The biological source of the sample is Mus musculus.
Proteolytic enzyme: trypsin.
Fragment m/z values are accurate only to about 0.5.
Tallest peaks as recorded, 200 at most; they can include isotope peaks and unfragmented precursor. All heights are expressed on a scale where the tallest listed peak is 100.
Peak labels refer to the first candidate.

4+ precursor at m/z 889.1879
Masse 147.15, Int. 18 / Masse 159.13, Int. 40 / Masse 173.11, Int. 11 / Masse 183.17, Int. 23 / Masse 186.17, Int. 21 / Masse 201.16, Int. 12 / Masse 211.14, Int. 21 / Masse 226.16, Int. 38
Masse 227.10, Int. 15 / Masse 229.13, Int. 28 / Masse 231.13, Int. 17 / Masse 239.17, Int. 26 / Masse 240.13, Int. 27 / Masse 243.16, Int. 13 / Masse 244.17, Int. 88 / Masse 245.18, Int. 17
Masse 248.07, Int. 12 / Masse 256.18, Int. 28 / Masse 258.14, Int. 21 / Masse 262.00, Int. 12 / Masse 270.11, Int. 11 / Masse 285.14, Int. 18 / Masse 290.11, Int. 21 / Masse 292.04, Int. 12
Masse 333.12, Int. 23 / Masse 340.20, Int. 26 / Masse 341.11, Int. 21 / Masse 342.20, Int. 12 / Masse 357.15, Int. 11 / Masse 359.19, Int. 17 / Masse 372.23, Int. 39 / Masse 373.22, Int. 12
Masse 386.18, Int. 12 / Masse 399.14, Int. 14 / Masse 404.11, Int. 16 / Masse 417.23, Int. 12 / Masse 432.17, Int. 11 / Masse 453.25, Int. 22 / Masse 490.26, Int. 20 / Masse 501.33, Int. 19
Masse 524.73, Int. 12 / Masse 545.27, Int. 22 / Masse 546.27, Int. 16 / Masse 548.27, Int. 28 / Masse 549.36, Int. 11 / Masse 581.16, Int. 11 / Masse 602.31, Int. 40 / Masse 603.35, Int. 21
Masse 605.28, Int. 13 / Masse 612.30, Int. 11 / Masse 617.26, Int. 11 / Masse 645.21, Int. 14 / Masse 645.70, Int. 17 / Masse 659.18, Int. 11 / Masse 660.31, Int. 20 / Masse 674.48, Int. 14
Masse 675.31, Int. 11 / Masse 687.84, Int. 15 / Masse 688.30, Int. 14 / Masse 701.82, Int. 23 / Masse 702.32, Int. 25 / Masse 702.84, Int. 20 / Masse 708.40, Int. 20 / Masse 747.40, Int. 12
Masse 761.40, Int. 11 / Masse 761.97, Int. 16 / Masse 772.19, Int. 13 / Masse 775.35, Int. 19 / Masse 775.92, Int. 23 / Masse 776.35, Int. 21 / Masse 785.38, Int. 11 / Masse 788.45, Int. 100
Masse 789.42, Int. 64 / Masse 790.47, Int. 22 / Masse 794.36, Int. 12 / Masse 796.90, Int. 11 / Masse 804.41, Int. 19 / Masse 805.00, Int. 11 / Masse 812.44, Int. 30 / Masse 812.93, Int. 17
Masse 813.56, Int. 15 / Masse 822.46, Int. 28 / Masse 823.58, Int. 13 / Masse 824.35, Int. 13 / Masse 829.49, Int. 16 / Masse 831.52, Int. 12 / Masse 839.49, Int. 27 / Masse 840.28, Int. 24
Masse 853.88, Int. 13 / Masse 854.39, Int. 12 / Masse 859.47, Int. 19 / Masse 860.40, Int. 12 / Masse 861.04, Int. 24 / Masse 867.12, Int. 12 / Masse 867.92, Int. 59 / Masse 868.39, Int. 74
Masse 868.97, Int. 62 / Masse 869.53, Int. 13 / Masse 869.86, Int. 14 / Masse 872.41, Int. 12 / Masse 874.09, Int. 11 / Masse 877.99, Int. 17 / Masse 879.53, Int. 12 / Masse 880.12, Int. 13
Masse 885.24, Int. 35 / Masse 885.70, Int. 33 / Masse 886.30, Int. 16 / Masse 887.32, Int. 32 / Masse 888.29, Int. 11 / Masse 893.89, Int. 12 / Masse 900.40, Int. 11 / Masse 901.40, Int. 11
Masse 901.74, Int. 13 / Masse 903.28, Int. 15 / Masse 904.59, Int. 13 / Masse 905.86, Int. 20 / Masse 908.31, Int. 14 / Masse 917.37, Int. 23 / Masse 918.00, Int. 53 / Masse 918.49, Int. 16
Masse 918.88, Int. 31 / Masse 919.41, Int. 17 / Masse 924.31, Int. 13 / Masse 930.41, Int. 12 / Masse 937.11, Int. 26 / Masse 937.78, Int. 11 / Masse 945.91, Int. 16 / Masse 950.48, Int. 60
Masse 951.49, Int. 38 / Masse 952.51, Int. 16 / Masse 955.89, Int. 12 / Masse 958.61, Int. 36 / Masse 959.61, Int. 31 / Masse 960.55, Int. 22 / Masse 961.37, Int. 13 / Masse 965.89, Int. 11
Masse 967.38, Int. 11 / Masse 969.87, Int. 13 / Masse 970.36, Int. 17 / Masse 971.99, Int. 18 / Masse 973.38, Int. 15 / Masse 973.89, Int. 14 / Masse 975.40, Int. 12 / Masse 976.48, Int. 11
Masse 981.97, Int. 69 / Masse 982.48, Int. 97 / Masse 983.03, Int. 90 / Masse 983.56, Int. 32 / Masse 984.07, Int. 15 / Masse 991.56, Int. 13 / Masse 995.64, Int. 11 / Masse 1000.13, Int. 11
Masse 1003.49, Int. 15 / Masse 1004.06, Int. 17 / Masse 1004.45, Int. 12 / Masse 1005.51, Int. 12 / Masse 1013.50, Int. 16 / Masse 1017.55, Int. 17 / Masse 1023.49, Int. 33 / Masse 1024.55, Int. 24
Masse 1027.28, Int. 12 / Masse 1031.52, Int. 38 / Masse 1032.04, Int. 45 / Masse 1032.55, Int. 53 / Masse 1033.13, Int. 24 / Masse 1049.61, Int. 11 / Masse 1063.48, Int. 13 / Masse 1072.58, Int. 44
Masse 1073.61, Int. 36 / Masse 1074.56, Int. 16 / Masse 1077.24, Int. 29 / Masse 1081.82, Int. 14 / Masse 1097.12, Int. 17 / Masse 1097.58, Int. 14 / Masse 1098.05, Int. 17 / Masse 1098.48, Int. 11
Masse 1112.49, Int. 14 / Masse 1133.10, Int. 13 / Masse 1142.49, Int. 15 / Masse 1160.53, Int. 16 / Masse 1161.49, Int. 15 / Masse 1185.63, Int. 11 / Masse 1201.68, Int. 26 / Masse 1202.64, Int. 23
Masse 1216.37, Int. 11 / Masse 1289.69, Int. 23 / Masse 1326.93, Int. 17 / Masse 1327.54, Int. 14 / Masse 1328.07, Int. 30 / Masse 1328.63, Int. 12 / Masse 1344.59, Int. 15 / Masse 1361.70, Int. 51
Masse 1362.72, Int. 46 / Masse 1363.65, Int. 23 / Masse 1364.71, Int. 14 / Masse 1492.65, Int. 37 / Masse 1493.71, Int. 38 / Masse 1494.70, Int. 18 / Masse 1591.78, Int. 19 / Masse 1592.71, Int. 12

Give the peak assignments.
788.45: y6
982.48: b16++
244.17: y2
868.39: b14++
789.42: y6 M+1
868.97: y22+++
950.48: b7
1361.70: y11
1362.72: y11 M+1
1072.58: y9
602.31: y5
159.13: Imm-W
372.23: y3
1493.71: y12 M+1
1031.52: b17++
226.16: y2-H2O
951.49: b7 M+1
1492.65: y12
958.61: y8
1073.61: y9 M+1
548.27: b4
256.18: b2
1201.68: y10
239.17: b2-NH3
861.04: y14++
1289.69: b10 or b21-H2O++
1202.64: y10 M+1
603.35: y5 M+1
708.40: b5
501.33: y4
1591.78: y13
147.15: y1
1097.12: b18++
1160.53: b9
1344.59: y11-NH3
1133.10: y19++
1592.71: y13 M+1
373.22: y3 M+1
549.36: b4 M+1

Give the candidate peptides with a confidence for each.
VRYEC(+57.02)NKPLELFGQVEVMC(+57.02)ENGIWTEKPK
Confidence in the match: 99%
Competing matches: nothing close

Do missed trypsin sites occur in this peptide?
Uncut after R2; total 1.